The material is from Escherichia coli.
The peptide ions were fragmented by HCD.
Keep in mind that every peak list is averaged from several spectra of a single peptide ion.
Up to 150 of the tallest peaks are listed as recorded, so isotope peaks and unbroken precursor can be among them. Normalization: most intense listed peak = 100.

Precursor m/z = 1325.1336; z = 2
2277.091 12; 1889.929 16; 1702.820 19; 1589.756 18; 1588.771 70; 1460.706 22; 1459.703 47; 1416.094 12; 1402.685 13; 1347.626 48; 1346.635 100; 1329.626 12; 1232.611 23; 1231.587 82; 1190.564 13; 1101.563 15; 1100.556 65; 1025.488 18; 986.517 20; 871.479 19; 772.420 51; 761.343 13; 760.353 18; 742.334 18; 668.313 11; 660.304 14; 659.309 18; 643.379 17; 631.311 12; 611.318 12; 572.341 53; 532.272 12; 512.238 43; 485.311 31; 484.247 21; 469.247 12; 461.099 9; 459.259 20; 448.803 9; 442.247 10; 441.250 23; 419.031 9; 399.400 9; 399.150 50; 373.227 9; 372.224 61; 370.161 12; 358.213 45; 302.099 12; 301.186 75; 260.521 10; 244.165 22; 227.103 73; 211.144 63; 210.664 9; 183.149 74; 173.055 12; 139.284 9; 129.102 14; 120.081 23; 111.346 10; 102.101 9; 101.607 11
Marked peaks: {"120.081": "imm F", "129.102": "y1-H2O", "173.055": "b2", "183.149": "internal PI-CO", "211.144": "internal PI", "227.103": "internal EP", "244.165": "y2", "301.186": "y3", "302.099": "b3", "358.213": "internal PIF", "372.224": "y4", "373.227": "y4 M+1", "399.150": "b4", "459.259": "internal PIFT", "484.247": "a5", "485.311": "y5", "512.238": "b5", "572.341": "y6", "631.311": "a6", "643.379": "y7", "659.309": "b6", "660.304": "b6 M+1", "742.334": "b7-H2O", "760.353": "b7", "772.420": "y8", "871.479": "y9", "986.517": "y10", "1100.556": "y11", "1101.563": "y11 M+1", "1190.564": "b11", "1231.587": "y12", "1329.626": "y13-NH3", "1346.635": "y13", "1347.626": "y13 M+1", "1459.703": "y14", "1460.706": "y14 M+1", "1588.771": "y15", "1589.756": "y15 M+1", "1889.929": "y18"}
Suggested sequence: GDEPIFTSTLELDMNDVEASLAGPK 0.99
Elemental formula: C114H181N27O43S
Explained intensity: 82%
Bonds covered: 20 of 24
From protein: Aconitate hydratase A (acnA, P25516)
Protein positions: 354-378
Organism: Escherichia coli